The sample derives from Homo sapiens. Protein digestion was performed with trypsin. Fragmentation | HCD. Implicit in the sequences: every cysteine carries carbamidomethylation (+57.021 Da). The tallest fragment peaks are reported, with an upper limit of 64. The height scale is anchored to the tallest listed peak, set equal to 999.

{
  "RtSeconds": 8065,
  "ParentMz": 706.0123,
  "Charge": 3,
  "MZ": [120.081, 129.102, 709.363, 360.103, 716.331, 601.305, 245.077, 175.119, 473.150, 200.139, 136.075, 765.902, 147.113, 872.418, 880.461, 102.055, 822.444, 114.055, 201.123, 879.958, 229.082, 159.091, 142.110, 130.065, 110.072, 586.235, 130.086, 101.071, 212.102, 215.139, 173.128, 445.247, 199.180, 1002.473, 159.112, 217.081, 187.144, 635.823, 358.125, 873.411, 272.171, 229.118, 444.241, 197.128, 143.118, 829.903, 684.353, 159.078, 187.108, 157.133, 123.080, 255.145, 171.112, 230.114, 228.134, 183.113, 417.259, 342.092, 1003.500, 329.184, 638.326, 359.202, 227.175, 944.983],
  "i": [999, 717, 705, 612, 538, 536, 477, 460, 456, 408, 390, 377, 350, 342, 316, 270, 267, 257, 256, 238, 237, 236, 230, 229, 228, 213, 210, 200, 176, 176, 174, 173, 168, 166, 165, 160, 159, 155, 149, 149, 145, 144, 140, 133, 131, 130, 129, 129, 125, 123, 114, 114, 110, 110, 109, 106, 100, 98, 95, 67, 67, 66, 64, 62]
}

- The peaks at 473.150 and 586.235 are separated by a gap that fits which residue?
  They sit 113.085 apart, and that matches leucine or isoleucine (L/I) (residue mass 113.084).

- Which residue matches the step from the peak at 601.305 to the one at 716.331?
  It works out to 115.026, which fits aspartate (D) (residue mass 115.027).

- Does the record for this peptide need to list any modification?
  The answer is yes: acetylation on the N-terminus.

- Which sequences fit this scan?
  (ac)-ADEDLIFRLEGVDGGQSPR (high)

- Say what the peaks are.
  101.071 immonium Q; 102.055 immonium E; 114.055 b1; 120.081 immonium F; 175.119 y1; 199.180 int. LI-CO; 201.123 int. DL-CO; 217.081 int. DE-CO; 227.175 int. LI; 229.082 b2; 229.118 int. DL; 245.077 int. DE; 255.145 y2-NH3; 272.171 y2; 342.092 int. DED-H2O; 358.125 b3; 359.202 y3; 360.103 int. DED; 417.259 int. IFR; 473.150 b4; 586.235 b5; 601.305 y6; 635.823 y12++; 709.363 y13++; 716.331 y7; 765.902 y14++; 822.444 y15++; 872.418 y9; 879.958 y16++; 880.461 y16++ isotope; 1002.473 b8

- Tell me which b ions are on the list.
  b1, b2, b3, b4, b5 and b8.

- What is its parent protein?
  Eukaryotic elongation factor 2 kinase (EEF2K, O00418), residues 2 to 20.

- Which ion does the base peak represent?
  The identity of the m/z 120.081 peak is immonium F: the immonium ion of phenylalanine.

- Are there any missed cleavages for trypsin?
  The count is 1, after R8.